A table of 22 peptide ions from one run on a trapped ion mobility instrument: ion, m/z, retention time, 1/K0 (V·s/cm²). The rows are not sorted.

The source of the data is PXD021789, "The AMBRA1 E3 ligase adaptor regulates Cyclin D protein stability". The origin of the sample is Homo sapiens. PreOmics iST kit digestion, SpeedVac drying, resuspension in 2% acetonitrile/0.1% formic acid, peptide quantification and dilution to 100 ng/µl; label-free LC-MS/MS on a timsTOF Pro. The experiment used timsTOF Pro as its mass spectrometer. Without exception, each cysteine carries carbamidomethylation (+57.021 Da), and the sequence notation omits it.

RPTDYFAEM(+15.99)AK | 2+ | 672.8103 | 10.6 min | 0.972
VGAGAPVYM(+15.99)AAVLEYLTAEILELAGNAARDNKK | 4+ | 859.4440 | 46.9 min | 1.062
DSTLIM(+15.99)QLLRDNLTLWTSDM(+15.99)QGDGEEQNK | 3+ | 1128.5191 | 38.4 min | 1.078
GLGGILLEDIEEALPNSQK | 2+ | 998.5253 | 37.2 min | 1.183
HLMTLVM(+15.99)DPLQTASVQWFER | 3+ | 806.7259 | 31.2 min | 0.955
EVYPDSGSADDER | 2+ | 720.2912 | 7.0 min | 0.966
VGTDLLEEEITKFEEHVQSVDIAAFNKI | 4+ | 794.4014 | 39.4 min | 0.963
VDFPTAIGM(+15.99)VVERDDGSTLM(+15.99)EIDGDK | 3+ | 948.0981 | 28.4 min | 1.013
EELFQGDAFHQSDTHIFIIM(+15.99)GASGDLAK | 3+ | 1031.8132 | 26.5 min | 1.146
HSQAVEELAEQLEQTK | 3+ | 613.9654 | 21.1 min | 0.922
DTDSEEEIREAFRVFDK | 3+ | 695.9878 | 26.0 min | 0.945
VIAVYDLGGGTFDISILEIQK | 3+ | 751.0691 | 36.2 min | 0.995
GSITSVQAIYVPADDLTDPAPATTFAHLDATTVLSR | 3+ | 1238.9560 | 33.1 min | 1.224
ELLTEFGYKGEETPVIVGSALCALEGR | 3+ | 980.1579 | 34.9 min | 1.077
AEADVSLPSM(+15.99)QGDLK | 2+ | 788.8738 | 15.1 min | 1.037
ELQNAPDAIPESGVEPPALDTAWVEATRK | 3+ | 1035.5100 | 27.3 min | 1.087
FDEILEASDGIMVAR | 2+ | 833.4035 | 25.4 min | 1.083
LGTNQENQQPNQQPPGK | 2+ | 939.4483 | 6.1 min | 1.089
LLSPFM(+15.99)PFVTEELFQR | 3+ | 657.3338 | 36.0 min | 0.915
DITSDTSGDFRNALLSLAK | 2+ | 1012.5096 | 29.1 min | 1.202
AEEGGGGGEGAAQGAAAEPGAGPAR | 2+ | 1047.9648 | 7.8 min | 1.161
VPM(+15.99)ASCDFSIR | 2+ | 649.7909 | 15.6 min | 0.957